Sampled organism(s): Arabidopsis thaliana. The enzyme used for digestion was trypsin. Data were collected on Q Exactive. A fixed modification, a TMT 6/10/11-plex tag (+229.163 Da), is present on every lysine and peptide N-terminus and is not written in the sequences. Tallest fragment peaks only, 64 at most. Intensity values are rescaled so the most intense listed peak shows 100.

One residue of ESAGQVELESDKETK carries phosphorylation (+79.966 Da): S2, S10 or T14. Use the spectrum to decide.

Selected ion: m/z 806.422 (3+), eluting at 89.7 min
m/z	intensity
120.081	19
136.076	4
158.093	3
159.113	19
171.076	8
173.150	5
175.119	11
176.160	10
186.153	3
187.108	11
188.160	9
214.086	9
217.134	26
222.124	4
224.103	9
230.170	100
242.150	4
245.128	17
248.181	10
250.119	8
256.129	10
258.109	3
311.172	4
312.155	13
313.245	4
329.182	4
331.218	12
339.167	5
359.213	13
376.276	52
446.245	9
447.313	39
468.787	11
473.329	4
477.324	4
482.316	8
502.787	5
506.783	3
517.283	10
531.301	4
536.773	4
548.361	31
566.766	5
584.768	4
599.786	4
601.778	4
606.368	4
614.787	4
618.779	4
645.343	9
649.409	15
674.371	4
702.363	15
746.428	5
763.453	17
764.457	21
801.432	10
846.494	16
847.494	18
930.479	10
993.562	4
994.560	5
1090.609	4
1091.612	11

The modified residue is S10: ESAGQVELES[Phospho]DKETK. Take y2 at 477.324, y4^2 at 482.316 and y3 at 606.368: this evidence fits S10 and not T14. Compatible with b5 at 702.363, b6 at 801.432 and b7 at 930.479: S10. Not compatible: S2.

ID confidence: 0.98
Peak assignments: 230.170: intact tag, 331.218: a1, 359.213: b1, 376.276: y1, 446.245: b2, 477.324: y2, 482.316: y4^2, 517.283: b3, 606.368: y3, 674.371: a5, 702.363: b5, 801.432: b6, 930.479: b7